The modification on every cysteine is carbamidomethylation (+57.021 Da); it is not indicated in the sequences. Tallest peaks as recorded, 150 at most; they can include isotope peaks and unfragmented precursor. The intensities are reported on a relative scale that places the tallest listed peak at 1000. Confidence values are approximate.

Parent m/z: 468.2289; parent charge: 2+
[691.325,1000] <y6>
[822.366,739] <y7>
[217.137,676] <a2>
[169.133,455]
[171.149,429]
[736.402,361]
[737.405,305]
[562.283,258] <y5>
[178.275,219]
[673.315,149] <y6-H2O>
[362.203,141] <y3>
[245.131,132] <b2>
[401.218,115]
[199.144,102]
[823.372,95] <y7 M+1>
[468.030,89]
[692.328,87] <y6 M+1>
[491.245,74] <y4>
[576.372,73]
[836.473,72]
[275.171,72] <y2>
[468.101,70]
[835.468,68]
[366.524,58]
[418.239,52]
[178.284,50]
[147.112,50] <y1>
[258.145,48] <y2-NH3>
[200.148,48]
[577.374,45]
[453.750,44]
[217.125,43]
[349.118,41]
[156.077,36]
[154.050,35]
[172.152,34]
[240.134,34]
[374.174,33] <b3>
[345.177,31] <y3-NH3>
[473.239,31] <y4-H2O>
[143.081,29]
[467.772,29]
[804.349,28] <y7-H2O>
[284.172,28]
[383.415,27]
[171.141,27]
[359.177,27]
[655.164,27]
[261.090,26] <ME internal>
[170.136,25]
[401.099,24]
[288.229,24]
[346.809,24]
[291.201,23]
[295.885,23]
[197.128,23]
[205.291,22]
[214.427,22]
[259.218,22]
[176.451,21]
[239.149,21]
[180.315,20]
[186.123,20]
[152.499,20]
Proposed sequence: IMEAESQK
Confidence: 0.99
Mods: none; Formula: C38H66N10O15S; Theoretical neutral mass: 934.4430 Da; Error: +0.3 ppm; Share of listed intensity explained: 52%; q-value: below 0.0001; Protein match: Fanconi-associated nuclease 1 (FAN1, Q9Y2M0); Residues: 236-243; Measured neutral mass: 934.443 Da

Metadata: Species listed for the study: Homo sapiens and Mus musculus. Experimental condition: genotype: JMJD5 wild type. Proteolysis was carried out with trypsin. Instrument and fragmentation method: Orbitrap Fusion Lumos, HCD.